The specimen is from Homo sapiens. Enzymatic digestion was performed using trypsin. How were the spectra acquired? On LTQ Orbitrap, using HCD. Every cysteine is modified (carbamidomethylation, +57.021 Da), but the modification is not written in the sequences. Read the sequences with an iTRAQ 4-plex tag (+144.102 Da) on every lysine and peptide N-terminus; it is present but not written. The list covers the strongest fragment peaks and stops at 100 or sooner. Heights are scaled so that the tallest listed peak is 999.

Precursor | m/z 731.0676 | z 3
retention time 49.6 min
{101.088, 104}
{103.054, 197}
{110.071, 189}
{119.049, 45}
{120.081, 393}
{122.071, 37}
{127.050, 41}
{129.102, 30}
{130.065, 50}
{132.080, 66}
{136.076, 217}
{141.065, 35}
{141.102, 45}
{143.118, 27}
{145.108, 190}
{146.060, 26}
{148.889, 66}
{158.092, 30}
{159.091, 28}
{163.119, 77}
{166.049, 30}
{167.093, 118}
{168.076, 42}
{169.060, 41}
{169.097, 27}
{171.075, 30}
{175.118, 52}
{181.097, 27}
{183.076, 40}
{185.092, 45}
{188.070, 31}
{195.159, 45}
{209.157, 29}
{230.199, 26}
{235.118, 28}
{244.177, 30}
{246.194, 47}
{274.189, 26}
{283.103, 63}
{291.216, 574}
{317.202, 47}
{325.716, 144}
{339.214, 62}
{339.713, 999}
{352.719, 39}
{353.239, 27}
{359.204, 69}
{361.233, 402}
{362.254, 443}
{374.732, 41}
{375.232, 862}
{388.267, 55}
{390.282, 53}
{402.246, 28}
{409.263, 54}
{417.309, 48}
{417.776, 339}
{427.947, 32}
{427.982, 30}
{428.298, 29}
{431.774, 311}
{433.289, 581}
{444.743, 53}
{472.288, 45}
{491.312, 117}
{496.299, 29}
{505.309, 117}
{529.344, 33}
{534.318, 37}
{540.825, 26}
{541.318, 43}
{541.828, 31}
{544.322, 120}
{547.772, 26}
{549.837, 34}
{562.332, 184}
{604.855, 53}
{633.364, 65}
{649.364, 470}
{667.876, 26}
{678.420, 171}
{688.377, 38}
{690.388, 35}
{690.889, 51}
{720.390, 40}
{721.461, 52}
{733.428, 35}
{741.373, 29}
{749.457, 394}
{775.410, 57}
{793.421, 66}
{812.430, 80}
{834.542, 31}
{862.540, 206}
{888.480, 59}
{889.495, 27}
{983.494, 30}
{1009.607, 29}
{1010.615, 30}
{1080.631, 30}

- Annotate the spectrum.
  291.216 [y1 +K], 362.254 [y2 +A], 433.289 [y3 +A], 562.332 [y4 +E], 649.364 [y5 +S], 812.430 [y6 +Y], 983.494 [y8 +GN], 417.309 [b1 +K], 209.157 [b1^2], 678.420 [b3 +FN], 339.713 [b3^2], 749.457 [b4 +A], 375.232 [b4^2], 862.540 [b5 +L], 431.774 [b5^2], 1009.607 [b6 +F], 505.309 [b6^2], 540.825 [b7^2 +A], 604.855 [b8^2 +Q], 633.364 [b9^2 +G], 690.388 [b10^2 +N], 274.189 [y1-NH3], 544.322 [y4-H2O], 496.299 [b6-H2O^2], 721.461 [a4], 834.542 [a5], 120.081 [imm F], 136.076 [imm Y], 145.108 [whole tag], 690.889 [b10^2 iso1], 1010.615 [b6 iso1]

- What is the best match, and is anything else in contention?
    KFNALFAQGNYSEAAK: 99%

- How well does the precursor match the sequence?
  The theoretical value, m/z 731.0672, yields a relative error of +0.5 ppm.

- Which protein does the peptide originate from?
  Clathrin heavy chain 1 (CLTC, Q00610), residues 367 to 382.

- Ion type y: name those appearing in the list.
  y1, y2, y3, y4, y5, y6 and y8.